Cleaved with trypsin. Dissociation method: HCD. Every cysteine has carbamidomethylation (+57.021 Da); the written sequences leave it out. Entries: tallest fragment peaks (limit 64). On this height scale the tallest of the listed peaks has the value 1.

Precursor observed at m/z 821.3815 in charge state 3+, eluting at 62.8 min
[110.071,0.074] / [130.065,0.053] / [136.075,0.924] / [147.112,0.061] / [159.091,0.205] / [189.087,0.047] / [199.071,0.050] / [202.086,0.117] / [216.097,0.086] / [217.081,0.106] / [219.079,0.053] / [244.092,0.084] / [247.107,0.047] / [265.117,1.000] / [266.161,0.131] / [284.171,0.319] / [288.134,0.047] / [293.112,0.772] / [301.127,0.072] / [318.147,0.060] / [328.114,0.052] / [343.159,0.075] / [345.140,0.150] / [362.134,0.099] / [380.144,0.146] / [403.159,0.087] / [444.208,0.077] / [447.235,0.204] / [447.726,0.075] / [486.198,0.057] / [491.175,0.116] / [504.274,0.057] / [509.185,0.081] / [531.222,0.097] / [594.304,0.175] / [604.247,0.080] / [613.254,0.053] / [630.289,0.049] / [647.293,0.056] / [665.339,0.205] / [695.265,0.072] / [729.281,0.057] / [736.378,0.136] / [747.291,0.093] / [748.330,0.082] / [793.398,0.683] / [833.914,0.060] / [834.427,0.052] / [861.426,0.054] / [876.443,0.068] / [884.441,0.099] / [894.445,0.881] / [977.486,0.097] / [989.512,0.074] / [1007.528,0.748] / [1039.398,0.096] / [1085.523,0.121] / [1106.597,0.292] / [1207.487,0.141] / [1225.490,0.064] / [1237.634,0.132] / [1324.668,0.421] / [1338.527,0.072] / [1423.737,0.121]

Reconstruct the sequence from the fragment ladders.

Converting the precursor at m/z 821.3815 (3+) to neutral mass gives 2461.123 Da.

y series, C-terminal end first, starting from the mass of water plus a proton (19.018):
y1 147.112: +128.094 = K
y2 284.171: +137.059 = H
y3 447.235: +163.064 = Y
y4 594.304: +147.069 = F
y5 665.339: +71.035 = A
y6 736.378: +71.039 = A
y7 793.398: +57.020 = G
y8 894.445: +101.047 = T
y9 1007.528: +113.083 = L/I
y10 1106.597: +99.069 = V
y11 1237.634: +131.037 = M
y12 1324.668: +87.034 = S
y13 1423.737: +99.069 = V
Delta (MH+ - last y): 1038.39 = a gap (residues unknown)

b ions in order from the N-terminus, measured from a proton (1.007):
b2 293.112: +292.105 = a gap (could be E + Y, in either order)
b3 380.144: +87.032 = S
b4 509.185: +129.041 = E
b5 695.265: +186.080 = W
b 1039.398: +344.133 = a gap (residues unknown)
b 1225.490: +186.092 = a gap (could be W, or S + V, in either order)

Sequence with mass gaps: (292.105 Da)SEW(344.133 Da)VSMVLTGAAFYHK. L = Leu or Ile.

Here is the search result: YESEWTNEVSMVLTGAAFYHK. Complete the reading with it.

YE weighs 292.106, for the gap of 292.105.
TNE weighs 344.133, for the gap of 344.133.
The peptide's calculated mass is 2461.126 Da.

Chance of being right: 99%
Peaks accounted for:
ion	m/z
H immonium	110.07
Y immonium	136.08
y1+	147.11
W immonium	159.09
internal ES-CO	189.09
internal ES-H2O	199.07
internal TN	216.10
internal ES	217.08
internal SM	219.08
internal NE	244.09
a2+	265.12
y2-H2O+	266.16
y2+	284.17
internal WT	288.13
b2+	293.11
internal YH	301.13
internal VSM	318.15
internal NEV	343.16
internal TNE	345.14
b3-H2O+	362.13
b3+	380.14
internal SEW	403.16
internal TNEV	444.21
y3+	447.24
y8++	447.73
b4-H2O+	491.18
b4+	509.19
internal EWTN	531.22
y4+	594.30
y5+	665.34
b5+	695.27
y6+	736.38
y7+	793.40
y15++	833.91
y16++	884.44
y8+	894.45
y17++	977.49
y9-H2O+	989.51
y9+	1007.53
b8+	1039.40
y19++	1085.52
y10+	1106.60
b10-H2O+	1207.49
b10+	1225.49
y11+	1237.63
y12+	1324.67
b11-H2O+	1338.53
y13+	1423.74